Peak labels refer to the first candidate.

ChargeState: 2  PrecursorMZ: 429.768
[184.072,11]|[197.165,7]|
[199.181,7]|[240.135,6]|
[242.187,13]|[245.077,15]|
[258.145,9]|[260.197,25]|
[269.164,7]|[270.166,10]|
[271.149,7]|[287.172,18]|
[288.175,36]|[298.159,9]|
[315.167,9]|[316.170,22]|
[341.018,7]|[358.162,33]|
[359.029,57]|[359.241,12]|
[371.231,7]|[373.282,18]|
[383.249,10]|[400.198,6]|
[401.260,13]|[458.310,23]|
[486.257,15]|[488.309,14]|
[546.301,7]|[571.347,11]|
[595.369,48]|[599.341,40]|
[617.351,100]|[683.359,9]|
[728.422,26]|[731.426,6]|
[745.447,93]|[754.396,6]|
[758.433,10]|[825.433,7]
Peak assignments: 240.135 -> internal KE-H2O, 242.187 -> b2, 245.077 -> internal ED, 258.145 -> internal KE, 260.197 -> y2, 358.162 -> internal EDL, 371.231 -> b3, 373.282 -> y3, 486.257 -> b4, 488.309 -> y4, 571.347 -> a5, 599.341 -> b5, 617.351 -> y5, 728.422 -> y6-NH3, 745.447 -> y6
Candidate: LKEDLLK - 50% or LKEDIIK - 50%
I/L variants: identical fragment masses.
Observed mass: 857.521 Da

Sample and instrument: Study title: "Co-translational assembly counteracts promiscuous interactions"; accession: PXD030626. Species: Saccharomyces cerevisiae. The sample: material: affinity pull-down eluate. Digestion protease: trypsin. Run on Orbitrap Fusion Lumos. Processing: isotope clusters collapsed and converted to charge 1; other peaks left as measured.